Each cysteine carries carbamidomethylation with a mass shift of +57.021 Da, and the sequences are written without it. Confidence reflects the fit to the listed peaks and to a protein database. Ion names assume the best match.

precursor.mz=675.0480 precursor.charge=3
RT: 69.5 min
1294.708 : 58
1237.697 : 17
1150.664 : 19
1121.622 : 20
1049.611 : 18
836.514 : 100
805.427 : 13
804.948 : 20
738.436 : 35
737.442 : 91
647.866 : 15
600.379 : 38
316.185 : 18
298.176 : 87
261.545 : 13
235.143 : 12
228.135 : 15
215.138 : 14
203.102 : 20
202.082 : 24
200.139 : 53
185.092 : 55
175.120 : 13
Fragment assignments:
mz,ion
175.12,y1
600.38,y5
737.44,y6
836.51,y7
1049.61,y9
1150.66,y10
1237.70,y11
1294.71,y12
647.87,y12²⁺
804.95,y15²⁺
203.10,b2
316.19,b3
185.09,b2-H2O
298.18,b3-H2O
200.14,NL-CO internal
202.08,SN internal
215.14,TL internal
228.14,NL internal
Putative IDs:
#1 TTLVSNLGSTNVVHQALIR 99%
Share of listed intensity explained: 88%
Bond coverage: 11 of 18
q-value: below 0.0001
Protein match: Osmoprotectant ABC transporter substrate-binding protein (IGS65_007395, A0AAX1K1X3)
Species: Streptococcus mutans
Observed mass: 2022.122 Da
Order taken from the database: S5-L7, N11-V12, Q15-I18

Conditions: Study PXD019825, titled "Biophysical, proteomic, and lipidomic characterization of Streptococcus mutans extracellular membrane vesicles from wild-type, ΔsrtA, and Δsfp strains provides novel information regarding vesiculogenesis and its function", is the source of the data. This sample is of Streptococcus mutans serotype C origin. Experimental condition: material: cytoplasmic membrane; medium: Terleckyj defined medium; genotype: sfp deletion. Digestion was done with trypsin. Spectra from Q Exactive HF.